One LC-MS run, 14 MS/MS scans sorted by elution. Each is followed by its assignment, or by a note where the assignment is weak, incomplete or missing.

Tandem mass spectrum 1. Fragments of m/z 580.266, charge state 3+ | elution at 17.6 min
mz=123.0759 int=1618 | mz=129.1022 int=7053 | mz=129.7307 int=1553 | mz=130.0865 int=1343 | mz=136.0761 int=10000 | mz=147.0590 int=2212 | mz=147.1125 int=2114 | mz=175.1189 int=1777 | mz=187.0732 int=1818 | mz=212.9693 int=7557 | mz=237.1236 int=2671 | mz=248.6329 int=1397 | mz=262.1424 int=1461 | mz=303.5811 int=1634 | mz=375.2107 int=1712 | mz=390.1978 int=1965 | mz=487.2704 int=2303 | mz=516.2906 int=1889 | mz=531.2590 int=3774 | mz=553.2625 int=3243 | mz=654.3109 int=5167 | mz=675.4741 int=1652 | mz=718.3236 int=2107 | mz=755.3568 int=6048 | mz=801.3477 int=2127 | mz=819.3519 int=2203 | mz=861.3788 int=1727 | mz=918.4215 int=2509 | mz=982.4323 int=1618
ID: GKAEC(pam)SATYTTYQDK isolated at M+2
Confidence: 99%
Fragment ions: 129.1022 (y1-H2O), 130.0865 (y1-NH3), 136.0761 (imm Y), 147.1125 (y1), 262.1424 (y2), 390.1978 (y3), 553.2625 (y4), 654.3109 (y5), 718.3236 (b7), 755.3568 (y6), 801.3477 (b8-H2O), 918.4215 (y7), 982.4323 (b9)

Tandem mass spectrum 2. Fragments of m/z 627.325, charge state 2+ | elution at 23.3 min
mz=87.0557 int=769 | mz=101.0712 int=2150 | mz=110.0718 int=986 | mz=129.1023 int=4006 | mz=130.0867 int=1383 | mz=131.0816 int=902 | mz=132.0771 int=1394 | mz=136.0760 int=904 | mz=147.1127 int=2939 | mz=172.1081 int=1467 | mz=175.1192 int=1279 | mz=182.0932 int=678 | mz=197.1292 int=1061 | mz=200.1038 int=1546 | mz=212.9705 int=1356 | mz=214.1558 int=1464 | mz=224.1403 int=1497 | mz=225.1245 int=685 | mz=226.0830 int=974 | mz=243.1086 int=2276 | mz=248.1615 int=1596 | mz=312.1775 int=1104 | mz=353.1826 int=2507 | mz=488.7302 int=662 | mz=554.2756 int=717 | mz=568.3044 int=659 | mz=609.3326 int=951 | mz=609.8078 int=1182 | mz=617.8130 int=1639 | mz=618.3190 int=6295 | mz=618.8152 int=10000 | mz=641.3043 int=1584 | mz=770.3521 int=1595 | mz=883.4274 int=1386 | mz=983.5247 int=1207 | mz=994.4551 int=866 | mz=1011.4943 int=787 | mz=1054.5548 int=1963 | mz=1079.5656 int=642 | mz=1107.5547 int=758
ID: QLQLEAEEHR isolated at M+1
Confidence: 90%
Fragment ions: 101.0712 (a1), 110.0718 (imm H), 175.1192 (y1), 214.1558 (a2), 224.1403 (b2-H2O), 225.1245 (b2-NH3), 312.1775 (y2), 353.1826 (b3-NH3), 554.2756 (y9-NH3^2), 617.8130 (prec-H2O^2), 618.3190 (prec-H2O^2 isotope), 641.3043 (y5), 770.3521 (y6), 883.4274 (y7), 994.4551 (y8-NH3), 1011.4943 (y8), 1107.5547 (y9-NH3)

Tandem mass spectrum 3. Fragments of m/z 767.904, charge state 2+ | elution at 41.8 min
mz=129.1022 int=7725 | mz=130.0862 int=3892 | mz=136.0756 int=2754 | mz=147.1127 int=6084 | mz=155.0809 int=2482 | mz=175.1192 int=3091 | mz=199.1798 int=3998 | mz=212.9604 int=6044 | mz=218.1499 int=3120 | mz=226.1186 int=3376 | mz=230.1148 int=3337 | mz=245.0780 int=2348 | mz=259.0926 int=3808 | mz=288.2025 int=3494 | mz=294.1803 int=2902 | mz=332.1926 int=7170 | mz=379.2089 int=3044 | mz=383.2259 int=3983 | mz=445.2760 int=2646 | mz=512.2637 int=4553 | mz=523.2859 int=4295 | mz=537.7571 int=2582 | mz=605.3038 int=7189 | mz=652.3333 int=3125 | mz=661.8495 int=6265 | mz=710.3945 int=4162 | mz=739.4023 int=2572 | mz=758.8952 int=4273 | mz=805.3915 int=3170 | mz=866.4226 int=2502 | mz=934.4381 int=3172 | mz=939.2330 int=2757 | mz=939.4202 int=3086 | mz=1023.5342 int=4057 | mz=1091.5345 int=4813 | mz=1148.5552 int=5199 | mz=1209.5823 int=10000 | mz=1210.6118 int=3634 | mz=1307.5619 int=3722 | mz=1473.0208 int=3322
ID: (fo)-LAIGEGQQHQLGGAK
Confidence: 90%
Fragment ions: 129.1022 (y1-H2O), 130.0862 (y1-NH3), 147.1127 (y1), 218.1499 (y2), 332.1926 (y4), 379.2089 (int. HQL), 383.2259 (b4), 445.2760 (y5), 605.3038 (y12^2), 661.8495 (y13^2), 710.3945 (y7), 758.8952 (prec-H2O^2), 1023.5342 (y10), 1209.5823 (y12)

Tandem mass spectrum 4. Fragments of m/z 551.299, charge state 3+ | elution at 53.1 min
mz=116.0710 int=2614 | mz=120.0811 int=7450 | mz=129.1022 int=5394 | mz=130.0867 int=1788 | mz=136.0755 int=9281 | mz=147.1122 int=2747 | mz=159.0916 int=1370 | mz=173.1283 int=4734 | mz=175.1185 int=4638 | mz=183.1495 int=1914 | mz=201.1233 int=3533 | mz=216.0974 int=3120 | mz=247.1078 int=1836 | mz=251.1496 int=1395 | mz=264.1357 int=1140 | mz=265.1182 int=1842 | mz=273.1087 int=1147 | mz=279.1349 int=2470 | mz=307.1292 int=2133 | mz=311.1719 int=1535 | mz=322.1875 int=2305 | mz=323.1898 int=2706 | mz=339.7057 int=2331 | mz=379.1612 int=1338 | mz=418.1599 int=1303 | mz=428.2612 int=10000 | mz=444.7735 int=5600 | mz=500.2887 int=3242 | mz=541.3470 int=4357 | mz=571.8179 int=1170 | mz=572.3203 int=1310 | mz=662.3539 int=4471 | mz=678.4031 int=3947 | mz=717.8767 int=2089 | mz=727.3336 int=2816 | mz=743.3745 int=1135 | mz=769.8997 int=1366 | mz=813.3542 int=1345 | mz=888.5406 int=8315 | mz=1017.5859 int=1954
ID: LSQYE(me)EPIHLPGVR
Confidence: 80%
Other candidates: LSQYEE(me)PIHLPGVR - 5%
These differ only in where the modification sits.
Fragment ions (first sequence): 136.0755 (imm Y), 173.1283 (a2), 175.1185 (y1), 201.1233 (b2), 216.0974 (int. SQ), 251.1496 (int. IH), 273.1087 (int. E(me)E), 279.1349 (int. YE(me)-CO), 307.1292 (int. YE(me)), 311.1719 (b3-H2O), 339.7057 (y6^2), 379.1612 (int. SQY), 428.2612 (y4), 444.7735 (y8^2), 500.2887 (y9-H2O^2), 541.3470 (y5), 571.8179 (y10-H2O^2), 572.3203 (y10-H2O^2 isotope), 662.3539 (y11^2), 678.4031 (y6), 717.8767 (y12-NH3^2), 769.8997 (y13^2), 888.5406 (y8), 1017.5859 (y9)

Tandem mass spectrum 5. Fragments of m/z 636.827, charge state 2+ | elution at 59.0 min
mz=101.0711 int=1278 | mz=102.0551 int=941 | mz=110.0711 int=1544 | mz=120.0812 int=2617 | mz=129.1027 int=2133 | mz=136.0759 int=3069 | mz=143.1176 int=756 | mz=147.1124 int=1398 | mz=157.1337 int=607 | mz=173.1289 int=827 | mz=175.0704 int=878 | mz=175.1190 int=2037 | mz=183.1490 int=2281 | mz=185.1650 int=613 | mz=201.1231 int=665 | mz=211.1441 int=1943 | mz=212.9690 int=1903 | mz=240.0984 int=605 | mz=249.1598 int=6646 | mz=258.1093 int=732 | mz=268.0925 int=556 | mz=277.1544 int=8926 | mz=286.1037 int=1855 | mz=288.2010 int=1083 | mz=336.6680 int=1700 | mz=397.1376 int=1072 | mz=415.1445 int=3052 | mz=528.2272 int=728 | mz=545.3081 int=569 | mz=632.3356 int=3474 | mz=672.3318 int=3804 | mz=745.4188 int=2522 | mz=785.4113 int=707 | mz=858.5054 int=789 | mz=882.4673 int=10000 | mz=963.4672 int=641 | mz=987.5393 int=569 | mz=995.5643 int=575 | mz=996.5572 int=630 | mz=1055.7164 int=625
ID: (fo)-EQELLSQELR
Confidence: 85%
Other candidates: other - 15%
Fragment ions: 101.0711 (imm Q), 102.0551 (imm E), 175.1190 (y1), 258.1093 (a2), 268.0925 (b2-H2O), 286.1037 (b2), 288.2010 (y2), 397.1376 (b3-H2O), 415.1445 (b3), 528.2272 (b4), 545.3081 (y4), 632.3356 (y5), 745.4188 (y6), 858.5054 (y7), 987.5393 (y8)

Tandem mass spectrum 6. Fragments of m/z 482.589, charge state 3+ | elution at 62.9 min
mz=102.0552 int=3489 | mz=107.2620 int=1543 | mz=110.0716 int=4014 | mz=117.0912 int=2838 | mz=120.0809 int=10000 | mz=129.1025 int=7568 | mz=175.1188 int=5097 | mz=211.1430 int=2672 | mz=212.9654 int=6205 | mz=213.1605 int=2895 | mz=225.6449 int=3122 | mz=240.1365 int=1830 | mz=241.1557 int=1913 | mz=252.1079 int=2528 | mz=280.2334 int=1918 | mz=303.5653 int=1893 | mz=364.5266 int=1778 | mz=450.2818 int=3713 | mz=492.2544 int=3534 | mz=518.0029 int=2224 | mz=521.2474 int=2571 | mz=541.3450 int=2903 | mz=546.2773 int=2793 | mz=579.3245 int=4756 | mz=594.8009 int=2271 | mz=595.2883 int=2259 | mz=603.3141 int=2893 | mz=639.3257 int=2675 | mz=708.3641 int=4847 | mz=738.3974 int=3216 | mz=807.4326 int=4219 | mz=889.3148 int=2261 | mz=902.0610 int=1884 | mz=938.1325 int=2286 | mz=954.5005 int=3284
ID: (fo)-LVNHFVEEFKR
Confidence: 90%
Fragment ions: 102.0552 (imm E), 110.0716 (imm H), 120.0809 (imm F), 175.1188 (y1), 213.1605 (a2), 225.6449 (y3^2), 241.1557 (b2), 252.1079 (int. NH), 364.5266 (y8^3), 450.2818 (y3), 492.2544 (b4), 546.2773 (y8^2), 579.3245 (y4), 594.8009 (y9-NH3^2), 603.3141 (y9^2), 639.3257 (b5), 708.3641 (y5), 738.3974 (b6), 807.4326 (y6), 954.5005 (y7)

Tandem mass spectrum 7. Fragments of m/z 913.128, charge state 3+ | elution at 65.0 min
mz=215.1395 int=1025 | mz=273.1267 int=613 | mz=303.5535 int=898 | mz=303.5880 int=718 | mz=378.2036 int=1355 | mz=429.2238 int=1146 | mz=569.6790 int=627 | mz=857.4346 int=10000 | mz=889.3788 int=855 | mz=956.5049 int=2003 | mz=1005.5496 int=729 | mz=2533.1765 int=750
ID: AINGQHSLFC(pam)LGFGFDVSYAFLEK isolated at M+3
Confidence: 45%
Other candidates: AIN(deam)GQHSLFC(pam)LGFGFDVSYAFLEK isolated at M+2 - 10%; other - 45%
A deamidated peptide is hard to tell from a heavier isotope of the unmodified one.
Fragment ions (first sequence): 429.2238 (y7^2), 857.4346 (y7), 956.5049 (y8), 2533.1765 (y22-NH3)

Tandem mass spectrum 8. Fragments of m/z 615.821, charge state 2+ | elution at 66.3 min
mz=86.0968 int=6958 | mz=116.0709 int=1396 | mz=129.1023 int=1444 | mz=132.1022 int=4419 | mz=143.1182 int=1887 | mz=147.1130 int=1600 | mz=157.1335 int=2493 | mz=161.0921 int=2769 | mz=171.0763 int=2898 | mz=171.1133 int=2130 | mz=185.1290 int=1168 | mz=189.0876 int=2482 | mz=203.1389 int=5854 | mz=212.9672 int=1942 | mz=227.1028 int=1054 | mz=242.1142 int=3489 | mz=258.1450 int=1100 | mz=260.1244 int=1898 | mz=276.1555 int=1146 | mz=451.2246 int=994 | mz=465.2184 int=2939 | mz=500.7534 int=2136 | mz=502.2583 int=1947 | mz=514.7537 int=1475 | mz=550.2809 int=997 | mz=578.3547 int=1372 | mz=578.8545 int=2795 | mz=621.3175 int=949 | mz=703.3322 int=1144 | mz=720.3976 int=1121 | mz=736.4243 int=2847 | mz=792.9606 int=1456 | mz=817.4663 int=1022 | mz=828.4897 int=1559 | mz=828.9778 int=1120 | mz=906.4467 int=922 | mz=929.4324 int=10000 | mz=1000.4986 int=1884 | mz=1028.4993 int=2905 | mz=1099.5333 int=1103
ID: GLGPGEVAPEVAL + a sodium ion in place of a proton (+21.982 Da) (site open)
Confidence: 90%
Fragment ions: 86.0968 (imm L/I), 132.1022 (y1), 143.1182 (a2), 171.1133 (b2), 185.1290 (y2-H2O), 203.1389 (y2), 550.2809 (y5), 621.3175 (y6), 720.3976 (y7), 906.4467 (y9), 929.4324 (b10), 1000.4986 (a11), 1028.4993 (b11), 1099.5333 (b12)

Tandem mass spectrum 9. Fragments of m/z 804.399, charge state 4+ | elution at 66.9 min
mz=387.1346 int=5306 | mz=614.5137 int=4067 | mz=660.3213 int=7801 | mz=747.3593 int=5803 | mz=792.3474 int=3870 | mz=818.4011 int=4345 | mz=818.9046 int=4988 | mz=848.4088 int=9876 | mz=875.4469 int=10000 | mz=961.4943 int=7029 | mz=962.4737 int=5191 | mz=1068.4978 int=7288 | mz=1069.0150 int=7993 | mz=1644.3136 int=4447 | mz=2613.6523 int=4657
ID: NFGEEKIPQSHIQQIC(pam)ETVLTSGEDLAR isolated at M+1
Confidence: 90%
Fragment ions: 747.3593 (y7), 818.4011 (b7), 818.9046 (b14^2), 848.4088 (y8), 875.4469 (b15^2), 961.4943 (y9), 962.4737 (b16^2)

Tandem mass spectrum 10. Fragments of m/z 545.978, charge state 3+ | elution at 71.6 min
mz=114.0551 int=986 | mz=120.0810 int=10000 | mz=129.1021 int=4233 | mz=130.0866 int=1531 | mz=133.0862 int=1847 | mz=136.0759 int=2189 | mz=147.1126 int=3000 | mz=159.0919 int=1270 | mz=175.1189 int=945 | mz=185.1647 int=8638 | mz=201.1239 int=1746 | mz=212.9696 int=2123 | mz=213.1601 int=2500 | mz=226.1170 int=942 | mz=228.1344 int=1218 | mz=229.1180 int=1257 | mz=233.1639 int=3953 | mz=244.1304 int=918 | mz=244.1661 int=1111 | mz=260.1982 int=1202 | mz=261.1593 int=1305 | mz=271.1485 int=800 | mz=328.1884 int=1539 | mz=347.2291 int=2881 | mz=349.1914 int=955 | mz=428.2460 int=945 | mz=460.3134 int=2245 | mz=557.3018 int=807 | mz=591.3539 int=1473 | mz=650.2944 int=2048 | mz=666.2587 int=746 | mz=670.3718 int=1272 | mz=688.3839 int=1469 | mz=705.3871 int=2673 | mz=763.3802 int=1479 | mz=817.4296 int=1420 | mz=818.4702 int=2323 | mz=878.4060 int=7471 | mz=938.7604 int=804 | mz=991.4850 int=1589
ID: FLDKALELNMISLK isolated at M+1
Confidence: 99%
Fragment ions: 120.0810 (imm F), 129.1021 (y1-H2O), 130.0866 (y1-NH3), 147.1126 (y1), 201.1239 (int. IS), 228.1344 (int. LN), 229.1180 (int. LD), 233.1639 (a2), 244.1304 (b4-NH3^2), 260.1982 (y2), 261.1593 (b2), 347.2291 (y3), 460.3134 (y4), 557.3018 (b5-H2O), 591.3539 (y5), 705.3871 (y6), 818.4702 (y7)

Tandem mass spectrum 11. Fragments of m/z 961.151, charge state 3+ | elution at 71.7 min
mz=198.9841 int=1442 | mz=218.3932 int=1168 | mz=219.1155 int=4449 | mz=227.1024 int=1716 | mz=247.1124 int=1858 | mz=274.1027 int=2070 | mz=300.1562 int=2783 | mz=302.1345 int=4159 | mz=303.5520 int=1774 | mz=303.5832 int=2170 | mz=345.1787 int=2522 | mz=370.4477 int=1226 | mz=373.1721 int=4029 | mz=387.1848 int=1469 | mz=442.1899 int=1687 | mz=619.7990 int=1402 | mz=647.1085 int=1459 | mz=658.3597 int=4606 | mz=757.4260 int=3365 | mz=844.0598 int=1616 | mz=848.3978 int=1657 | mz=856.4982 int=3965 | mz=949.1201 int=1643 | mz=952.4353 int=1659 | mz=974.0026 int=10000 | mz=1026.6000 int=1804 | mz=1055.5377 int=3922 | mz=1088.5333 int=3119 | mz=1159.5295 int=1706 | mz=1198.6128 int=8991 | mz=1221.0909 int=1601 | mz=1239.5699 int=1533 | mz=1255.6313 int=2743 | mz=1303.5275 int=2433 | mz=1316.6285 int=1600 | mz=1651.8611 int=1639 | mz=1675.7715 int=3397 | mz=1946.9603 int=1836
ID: VSDAISAQYPVVD(-h2o)HEFDAVVVGAGGAGLR
Confidence: 15%
Other candidates: VSDAISAQYPVVDHEFD(-h2o)AVVVGAGGAGLR - 15%; VSDAISAQYPVVDHE(-h2o)FDAVVVGAGGAGLR - 5%; other - 65%
These differ only in where the modification sits.
Fragment ions (first sequence): 274.1027 (int. SDA), 300.1562 (int. DAI), 302.1345 (b3), 345.1787 (a4), 373.1721 (b4), 387.1848 (int. SDAI), 658.3597 (y8), 757.4260 (y9), 856.4982 (y10), 974.0026 (y20^2), 1026.6000 (y12), 1055.5377 (y21^2), 1198.6128 (y24^2)

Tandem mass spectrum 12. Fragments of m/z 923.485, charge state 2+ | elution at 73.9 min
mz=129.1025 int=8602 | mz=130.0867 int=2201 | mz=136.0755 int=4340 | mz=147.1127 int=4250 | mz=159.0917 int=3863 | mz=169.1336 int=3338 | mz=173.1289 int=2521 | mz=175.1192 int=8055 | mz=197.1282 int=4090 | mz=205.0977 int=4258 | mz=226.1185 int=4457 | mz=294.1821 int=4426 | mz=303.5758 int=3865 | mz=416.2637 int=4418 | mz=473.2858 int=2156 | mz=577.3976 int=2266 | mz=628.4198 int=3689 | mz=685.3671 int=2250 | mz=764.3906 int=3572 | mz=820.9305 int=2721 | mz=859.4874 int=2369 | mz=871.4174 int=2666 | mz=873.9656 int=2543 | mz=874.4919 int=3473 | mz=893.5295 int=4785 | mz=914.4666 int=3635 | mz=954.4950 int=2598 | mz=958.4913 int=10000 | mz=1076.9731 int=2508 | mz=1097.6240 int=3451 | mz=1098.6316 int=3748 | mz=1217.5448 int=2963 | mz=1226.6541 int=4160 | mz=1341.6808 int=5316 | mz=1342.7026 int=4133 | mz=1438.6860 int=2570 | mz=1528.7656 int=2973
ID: GFLWDEGFHQLVIQR isolated at M+1
Confidence: 90%
Fragment ions: 159.0917 (imm W), 175.1192 (y1), 205.0977 (b2), 416.2637 (y3), 628.4198 (y5), 764.3906 (y12^2), 820.9305 (y13^2), 893.5295 (y7), 914.4666 (prec-NH3^2), 1097.6240 (y9), 1098.6316 (y9 isotope), 1217.5448 (b10), 1226.6541 (y10), 1341.6808 (y11)

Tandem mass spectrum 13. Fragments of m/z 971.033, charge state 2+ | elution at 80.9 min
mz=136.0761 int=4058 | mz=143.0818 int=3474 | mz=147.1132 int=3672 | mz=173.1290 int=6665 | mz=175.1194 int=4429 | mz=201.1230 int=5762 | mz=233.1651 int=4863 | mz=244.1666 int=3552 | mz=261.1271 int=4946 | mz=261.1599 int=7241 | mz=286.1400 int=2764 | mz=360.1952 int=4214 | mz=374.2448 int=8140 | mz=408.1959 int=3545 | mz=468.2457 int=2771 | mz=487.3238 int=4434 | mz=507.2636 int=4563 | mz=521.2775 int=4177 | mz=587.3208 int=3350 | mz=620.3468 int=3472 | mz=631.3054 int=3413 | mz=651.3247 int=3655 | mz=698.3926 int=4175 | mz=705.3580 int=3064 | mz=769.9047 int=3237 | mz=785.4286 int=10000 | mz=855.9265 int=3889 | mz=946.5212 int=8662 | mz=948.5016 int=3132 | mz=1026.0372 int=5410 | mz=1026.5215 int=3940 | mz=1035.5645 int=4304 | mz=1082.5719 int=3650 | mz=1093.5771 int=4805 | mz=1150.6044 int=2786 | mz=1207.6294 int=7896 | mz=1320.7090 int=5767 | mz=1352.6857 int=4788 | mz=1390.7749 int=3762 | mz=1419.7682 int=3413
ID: IFLM(ox)VLNFGESSVLNLK isolated at M+1
Confidence: 99%
Fragment ions: 147.1132 (y1), 233.1651 (a2), 261.1599 (b2), 360.1952 (int. LM(ox)V), 374.2448 (b3), 408.1959 (int. FLM(ox)), 487.3238 (y4), 507.2636 (int. FLM(ox)V), 521.2775 (b4), 620.3468 (b5), 946.5212 (y9), 1093.5771 (y10), 1207.6294 (y11), 1320.7090 (y12), 1419.7682 (y13)

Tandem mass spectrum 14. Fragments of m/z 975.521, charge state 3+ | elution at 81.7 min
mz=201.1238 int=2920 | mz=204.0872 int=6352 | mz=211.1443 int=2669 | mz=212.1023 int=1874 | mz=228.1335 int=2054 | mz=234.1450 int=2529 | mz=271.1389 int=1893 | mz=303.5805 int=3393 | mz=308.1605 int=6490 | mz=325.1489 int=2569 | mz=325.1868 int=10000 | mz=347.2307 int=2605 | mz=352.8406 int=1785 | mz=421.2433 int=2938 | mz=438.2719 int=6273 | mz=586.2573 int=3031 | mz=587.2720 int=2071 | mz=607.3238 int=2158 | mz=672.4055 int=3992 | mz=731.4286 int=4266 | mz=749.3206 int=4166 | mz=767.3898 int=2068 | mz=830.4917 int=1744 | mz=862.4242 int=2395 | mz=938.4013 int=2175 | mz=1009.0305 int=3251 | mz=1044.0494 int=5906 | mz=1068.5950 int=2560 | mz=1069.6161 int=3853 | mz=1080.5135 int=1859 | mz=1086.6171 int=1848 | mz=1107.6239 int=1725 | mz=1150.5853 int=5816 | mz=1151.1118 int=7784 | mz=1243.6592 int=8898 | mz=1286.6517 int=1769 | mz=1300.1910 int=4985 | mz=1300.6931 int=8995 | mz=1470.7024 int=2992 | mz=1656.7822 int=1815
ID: NPILWNVADVVIRFPEDDVPSTVLSK isolated at M+1
Confidence: 20%
Other candidates: NPILWN(deam)VADVVIRFPEDDVPSTVLSK - 15%; other - 65%
Fragment ions (first sequence): 201.1238 (int. TV), 211.1443 (int. PI), 212.1023 (b2), 234.1450 (y2), 308.1605 (b3-NH3), 325.1868 (b3), 347.2307 (y3), 421.2433 (b4-NH3), 438.2719 (b4), 607.3238 (b5-NH3), 731.4286 (y7), 830.4917 (y8), 1044.0494 (y19^2), 1243.6592 (y22^2), 1286.6517 (y12), 1300.1910 (y23^2), 1300.6931 (y23^2 isotope)

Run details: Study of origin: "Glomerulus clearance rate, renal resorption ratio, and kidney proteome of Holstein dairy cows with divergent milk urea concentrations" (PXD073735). Material from Bos taurus was analysed. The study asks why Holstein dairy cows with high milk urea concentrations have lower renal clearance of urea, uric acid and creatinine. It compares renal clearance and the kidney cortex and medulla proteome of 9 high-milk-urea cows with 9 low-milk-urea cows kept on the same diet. Protease: trypsin. Acquisition instrument: Q Exactive HF.